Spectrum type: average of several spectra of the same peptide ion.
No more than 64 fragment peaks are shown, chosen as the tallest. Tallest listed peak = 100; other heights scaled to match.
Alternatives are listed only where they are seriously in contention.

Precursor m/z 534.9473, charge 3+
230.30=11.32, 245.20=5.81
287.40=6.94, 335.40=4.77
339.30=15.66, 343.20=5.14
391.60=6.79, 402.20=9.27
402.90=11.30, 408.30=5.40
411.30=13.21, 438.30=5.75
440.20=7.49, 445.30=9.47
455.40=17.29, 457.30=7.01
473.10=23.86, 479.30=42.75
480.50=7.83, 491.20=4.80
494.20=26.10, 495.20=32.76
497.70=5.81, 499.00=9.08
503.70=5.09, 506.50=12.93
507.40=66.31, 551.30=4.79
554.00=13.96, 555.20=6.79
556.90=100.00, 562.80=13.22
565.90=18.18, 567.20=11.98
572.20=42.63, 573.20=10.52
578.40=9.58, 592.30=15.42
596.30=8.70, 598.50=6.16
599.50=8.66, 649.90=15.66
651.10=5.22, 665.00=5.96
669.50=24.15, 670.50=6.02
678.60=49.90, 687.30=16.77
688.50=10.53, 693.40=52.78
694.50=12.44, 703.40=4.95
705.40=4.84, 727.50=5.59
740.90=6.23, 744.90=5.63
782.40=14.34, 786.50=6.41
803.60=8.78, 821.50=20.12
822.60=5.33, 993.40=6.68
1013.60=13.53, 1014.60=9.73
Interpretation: NDGWVPIQTIANFK (almost certain)
Modified residues: none
Calculated monoisotopic mass: 1601.8202 Da
Protein's organism: Schizosaccharomyces pombe
Order not shown by the fragments: G3-W4, P6-I7, N12-K14
What each peak is:
402.20	y7-H2O^2
408.30	y3
411.30	y7^2
473.10	b4
479.30	y4
506.50	b9^2
507.40	y9-H2O^2
554.00	b10-H2O^2
556.90	y10-H2O^2
562.80	b10^2
565.90	y10^2
572.20	b5
573.20	b5 13C
592.30	y5
598.50	b11^2
649.90	y11-H2O^2
678.60	y12-H2O^2
687.30	y12^2
693.40	y6
694.50	y6 13C
744.90	y13^2
782.40	b7
821.50	y7
822.60	y7 13C
1013.60	y9-H2O
1014.60	y9-H2O 13C

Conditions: The sample was taken from Schizosaccharomyces pombe. Dissociation method: CID. Fragment m/z values are accurate only to about 0.5.